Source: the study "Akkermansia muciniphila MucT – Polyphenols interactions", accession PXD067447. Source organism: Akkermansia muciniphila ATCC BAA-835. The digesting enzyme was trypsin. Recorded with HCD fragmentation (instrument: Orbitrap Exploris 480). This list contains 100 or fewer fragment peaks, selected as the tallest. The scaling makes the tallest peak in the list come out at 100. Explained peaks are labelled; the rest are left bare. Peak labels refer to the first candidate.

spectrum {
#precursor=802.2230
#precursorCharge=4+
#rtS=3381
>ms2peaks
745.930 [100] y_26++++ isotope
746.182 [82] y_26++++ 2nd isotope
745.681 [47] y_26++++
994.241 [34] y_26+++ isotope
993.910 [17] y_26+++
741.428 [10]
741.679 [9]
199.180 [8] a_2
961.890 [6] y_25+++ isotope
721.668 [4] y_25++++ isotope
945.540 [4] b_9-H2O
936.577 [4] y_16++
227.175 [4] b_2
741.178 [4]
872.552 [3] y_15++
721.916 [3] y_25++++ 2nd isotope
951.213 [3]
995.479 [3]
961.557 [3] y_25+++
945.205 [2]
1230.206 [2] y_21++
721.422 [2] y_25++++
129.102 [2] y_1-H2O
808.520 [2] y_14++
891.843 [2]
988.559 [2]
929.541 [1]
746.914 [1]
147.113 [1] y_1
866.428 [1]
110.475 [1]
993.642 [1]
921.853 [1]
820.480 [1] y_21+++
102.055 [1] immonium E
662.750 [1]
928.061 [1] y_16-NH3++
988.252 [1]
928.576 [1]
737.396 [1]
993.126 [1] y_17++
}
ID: LLPPLNVSEEEIQQALAIIRRVLKTYAK
Match confidence: good
Mods: none | Molecular formula: C146H249N39O41 | Theoretical neutral mass: 3204.8598 Da | Explained intensity: 88% | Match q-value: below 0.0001 | Taxon: Akkermansia muciniphila